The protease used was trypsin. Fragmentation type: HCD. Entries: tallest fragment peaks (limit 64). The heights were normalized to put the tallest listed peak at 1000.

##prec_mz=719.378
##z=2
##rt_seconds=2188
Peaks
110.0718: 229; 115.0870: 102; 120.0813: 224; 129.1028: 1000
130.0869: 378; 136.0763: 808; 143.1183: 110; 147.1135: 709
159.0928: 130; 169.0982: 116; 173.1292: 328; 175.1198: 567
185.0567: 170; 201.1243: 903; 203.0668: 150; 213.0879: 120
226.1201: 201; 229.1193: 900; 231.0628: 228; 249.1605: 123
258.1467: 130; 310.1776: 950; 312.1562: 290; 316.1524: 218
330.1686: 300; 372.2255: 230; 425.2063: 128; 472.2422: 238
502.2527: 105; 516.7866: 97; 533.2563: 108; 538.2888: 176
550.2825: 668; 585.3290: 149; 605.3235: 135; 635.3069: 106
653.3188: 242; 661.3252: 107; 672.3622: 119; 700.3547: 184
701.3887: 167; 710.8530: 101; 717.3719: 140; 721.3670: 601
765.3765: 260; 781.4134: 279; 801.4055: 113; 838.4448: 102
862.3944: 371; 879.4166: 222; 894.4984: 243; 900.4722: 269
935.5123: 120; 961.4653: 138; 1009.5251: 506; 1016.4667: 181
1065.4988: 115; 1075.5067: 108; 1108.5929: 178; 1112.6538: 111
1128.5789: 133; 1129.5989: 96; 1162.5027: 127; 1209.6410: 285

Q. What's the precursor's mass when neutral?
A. (m/z − 1.00728) × 2 = 1436.741 Da.

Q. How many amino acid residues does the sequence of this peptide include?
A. 12 amino acid residues.

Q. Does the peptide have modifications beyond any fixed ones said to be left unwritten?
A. Negative.

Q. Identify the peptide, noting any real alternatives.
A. VETVDLKDIDYK - very strong

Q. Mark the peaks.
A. 129.10: y1-18, 130.09: y1-17, 136.08: immonium Y, 147.11: y1, 201.12: a2, 229.12: b2, 310.18: y2, 312.16: b3-18, 316.15: internal TVD, 330.17: b3, 425.21: y3, 472.24: internal DLKD, 538.29: y4, 605.32: y10(2+), 635.31: y5-18, 653.32: y5, 781.41: y6, 894.50: y7, 900.47: b8, 1009.53: y8, 1108.59: y9, 1128.58: b10, 1209.64: y10